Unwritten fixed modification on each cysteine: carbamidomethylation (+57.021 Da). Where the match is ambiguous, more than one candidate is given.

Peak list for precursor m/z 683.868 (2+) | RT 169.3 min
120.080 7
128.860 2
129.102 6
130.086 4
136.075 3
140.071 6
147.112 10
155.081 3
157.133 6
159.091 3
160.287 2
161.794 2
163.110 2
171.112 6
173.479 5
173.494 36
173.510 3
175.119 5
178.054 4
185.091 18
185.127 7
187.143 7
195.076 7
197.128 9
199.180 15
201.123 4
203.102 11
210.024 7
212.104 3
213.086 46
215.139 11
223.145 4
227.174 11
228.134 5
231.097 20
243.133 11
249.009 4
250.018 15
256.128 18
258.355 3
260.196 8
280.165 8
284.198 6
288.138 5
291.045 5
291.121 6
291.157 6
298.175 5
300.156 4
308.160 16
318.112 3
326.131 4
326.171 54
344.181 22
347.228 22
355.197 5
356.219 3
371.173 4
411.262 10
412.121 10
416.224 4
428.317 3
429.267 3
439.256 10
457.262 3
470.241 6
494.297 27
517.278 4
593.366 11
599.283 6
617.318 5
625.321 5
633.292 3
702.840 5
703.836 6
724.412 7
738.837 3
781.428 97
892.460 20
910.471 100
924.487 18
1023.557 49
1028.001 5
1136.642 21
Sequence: ETLLEGMVFSLK
Certainty: 99%
Modified residues: none
Molecular formula: C62H103N13O19S
Bonds covered: 10 of 11
Taxon: Mus musculus
Measured neutral mass: 1365.721 Da
Annotation:
- 910.471: y8
- 781.428: y7
- 326.171: b3-H2O
- 1023.557: y9
- 213.086: b2-H2O
- 494.297: y4
- 344.181: b3
- 347.228: y3
- 1136.642: y10
- 892.460: y8-H2O
- 231.097: b2
- 199.180: LL-CO internal
- 243.133: LE internal
- 215.139: TL internal
- 203.102: a2
- 227.174: LL internal
- 593.366: y5
- 147.112: y1
- 439.256: b4-H2O
- 197.128: TL-H2O internal
- 260.196: y2
- 187.143: TL-CO internal
- 120.080: immonium F
- 724.412: y6
- 129.102: y1-H2O
- 288.138: GMV internal
- 625.321: b6-H2O
- 300.156: LEG internal
- 130.086: y1-NH3
- 201.123: SL internal
- 356.219: LLE internal
- 457.262: b4
- 318.112: EGM internal

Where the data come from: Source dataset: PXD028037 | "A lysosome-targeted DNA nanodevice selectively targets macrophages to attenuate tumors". The sample originates from Mus musculus. Protease: trypsin. Fragmentation by HCD; spectra measured on Orbitrap Fusion Lumos.